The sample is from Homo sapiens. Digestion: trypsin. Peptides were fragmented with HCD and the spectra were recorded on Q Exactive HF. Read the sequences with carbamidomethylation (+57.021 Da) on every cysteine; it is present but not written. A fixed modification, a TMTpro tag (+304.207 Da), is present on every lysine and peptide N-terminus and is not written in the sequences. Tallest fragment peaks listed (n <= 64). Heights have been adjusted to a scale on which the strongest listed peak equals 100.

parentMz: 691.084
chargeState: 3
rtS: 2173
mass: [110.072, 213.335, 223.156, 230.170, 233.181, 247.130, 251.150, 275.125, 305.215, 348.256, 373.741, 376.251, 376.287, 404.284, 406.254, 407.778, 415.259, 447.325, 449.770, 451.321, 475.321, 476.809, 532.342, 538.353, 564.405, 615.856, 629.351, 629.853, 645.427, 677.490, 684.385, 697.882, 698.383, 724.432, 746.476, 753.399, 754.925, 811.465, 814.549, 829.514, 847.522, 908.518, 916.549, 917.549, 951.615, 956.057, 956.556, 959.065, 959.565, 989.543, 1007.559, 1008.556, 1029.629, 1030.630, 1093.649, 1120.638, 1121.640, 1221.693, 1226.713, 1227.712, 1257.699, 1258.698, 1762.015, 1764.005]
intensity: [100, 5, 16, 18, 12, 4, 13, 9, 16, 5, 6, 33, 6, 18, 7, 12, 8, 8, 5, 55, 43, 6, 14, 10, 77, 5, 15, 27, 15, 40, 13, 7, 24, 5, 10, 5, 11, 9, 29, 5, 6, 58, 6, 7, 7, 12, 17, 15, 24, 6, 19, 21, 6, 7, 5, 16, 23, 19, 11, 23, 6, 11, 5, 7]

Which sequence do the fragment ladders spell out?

The precursor has m/z 691.084 and charge 3+, which gives a neutral mass of 2070.230 Da.

Start at 19.018 (water plus a proton) and follow the y series from the C-terminus:
y1 451.321: +432.303 = K(+304.21)
y2 564.405: +113.084 = L/I
y3 677.490: +113.085 = L/I
y4 814.549: +137.059 = H
y5 951.615: +137.066 = H
Intact peptide (MH+) less the final y ion: 1119.62 = a stretch that the mass alone does not identify

b fragments, read from the N-terminus, starting with one proton (1.007):
b1 404.284: +403.277 = V with the terminal +304.21
b2 532.342: +128.058 = Q
b3 645.427: +113.085 = L/I
b4 746.476: +101.049 = T
b5 847.522: +101.046 = T
b6 1007.559: +160.037 = C(+57.02)
b7 1120.638: +113.079 = L/I
b8 1257.699: +137.061 = H

Spectrum assigned to VQLTTCIHHIIK (calc. 2070.227 Da). Note that the steps do not separate L from I.

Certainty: 0.99
Matched peaks:
ion	m/z
y_1 +K	451.32
y_2 +I	564.41
y_3 +I	677.49
y_4 +H	814.55
y_4++	407.78
y_5 +H	951.62
b_1 +V	404.28
b_2 +Q	532.34
b_3 +L	645.43
b_4 +T	746.48
b_5 +T	847.52
b_6 +C	1007.56
b_7 +I	1120.64
b_8 +H	1257.70
b_8++	629.35
b_9++ +H	697.88
b_5-H2O	829.51
b_6-H2O	989.54
a_1	376.29
int. IH-CO	223.16
int. HH-CO	247.13
int. IH	251.15
int. HH	275.13
Imm-H	110.07
tag ion	305.22
b_6 isotope	1008.56